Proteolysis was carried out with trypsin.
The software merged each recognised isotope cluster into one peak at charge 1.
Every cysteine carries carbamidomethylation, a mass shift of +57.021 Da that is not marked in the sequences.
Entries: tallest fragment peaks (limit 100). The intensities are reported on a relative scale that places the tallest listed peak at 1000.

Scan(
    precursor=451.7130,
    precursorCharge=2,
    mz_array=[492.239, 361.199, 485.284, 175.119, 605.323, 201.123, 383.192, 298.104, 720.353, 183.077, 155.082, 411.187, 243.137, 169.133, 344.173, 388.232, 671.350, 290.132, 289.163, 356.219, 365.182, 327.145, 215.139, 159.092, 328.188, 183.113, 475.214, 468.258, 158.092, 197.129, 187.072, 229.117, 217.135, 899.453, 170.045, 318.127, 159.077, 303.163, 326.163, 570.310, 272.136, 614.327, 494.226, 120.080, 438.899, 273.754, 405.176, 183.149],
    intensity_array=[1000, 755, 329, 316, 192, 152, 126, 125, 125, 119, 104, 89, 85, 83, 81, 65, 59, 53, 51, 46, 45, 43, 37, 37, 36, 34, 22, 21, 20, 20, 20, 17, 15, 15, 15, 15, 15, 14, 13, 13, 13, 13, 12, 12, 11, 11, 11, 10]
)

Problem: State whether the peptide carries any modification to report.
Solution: Yes, as follows: cyclisation to pyroglutamate on the N-terminus.

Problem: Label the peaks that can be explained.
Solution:
a2	155.082
y1-NH3	158.092
int(AD-CO)	159.077
Imm-W	159.092
y1	175.119
b2	183.077
int(AD)	187.072
int(DL-CO)	201.123
int(DL)	229.117
int(MW-CO)	290.132
b3	298.104
y4^2	303.163
int(MW)	318.127
y2-NH3	344.173
y2	361.199
a4	383.192
b4	411.187
y3-NH3	475.214
y3	492.239
y4	605.323
y5	720.353

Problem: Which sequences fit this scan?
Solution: [Gln->pyro-Glu]-QADLMWR (0.99)

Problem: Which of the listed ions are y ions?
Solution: y1, y2, y3, y4 and y5.